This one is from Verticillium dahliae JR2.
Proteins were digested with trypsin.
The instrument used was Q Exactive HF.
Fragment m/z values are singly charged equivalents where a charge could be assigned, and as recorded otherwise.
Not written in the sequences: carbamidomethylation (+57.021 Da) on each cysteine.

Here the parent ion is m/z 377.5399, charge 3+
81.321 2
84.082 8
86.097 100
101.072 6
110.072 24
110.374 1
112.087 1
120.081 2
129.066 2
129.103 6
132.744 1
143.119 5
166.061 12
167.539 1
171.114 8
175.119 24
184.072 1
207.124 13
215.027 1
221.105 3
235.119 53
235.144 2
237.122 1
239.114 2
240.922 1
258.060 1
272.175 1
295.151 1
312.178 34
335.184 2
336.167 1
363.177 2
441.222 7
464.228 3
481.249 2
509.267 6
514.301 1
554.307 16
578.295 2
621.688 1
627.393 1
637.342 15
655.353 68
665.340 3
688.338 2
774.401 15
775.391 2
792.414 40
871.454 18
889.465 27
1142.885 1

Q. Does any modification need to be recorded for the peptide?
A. The answer is no.

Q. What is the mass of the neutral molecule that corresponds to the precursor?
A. A neutral mass of 1129.598 Da follows from (m/z − 1.00728) × 3.

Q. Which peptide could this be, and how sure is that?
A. IGAPHTLEHR (99%)

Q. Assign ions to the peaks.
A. 175.119 = y1 | 312.178 = y2 | 441.222 = y3 | 554.307 = y4 | 655.353 = y5 | 792.414 = y6 | 889.465 = y7 | 509.267 = y9^2+ | 171.114 = b2 | 295.151 = y2-17 | 637.342 = y5-18 | 774.401 = y6-18 | 775.391 = y6-17 | 871.454 = y7-18 | 143.119 = a2 | 101.072 = int GA-28 | 129.066 = int GA | 207.124 = int PH-28 | 221.105 = int HT-18 | 235.119 = int PH | 239.114 = int HT | 336.167 = int PHT | 363.177 = int GAPH | 578.295 = int PHTLE | 86.097 = imm L/I | 110.072 = imm H | 112.087 = imm R-17

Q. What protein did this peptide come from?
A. Inorganic pyrophosphatase (BJF96_g1998, A0A2J8CCJ2), residues 10 to 19.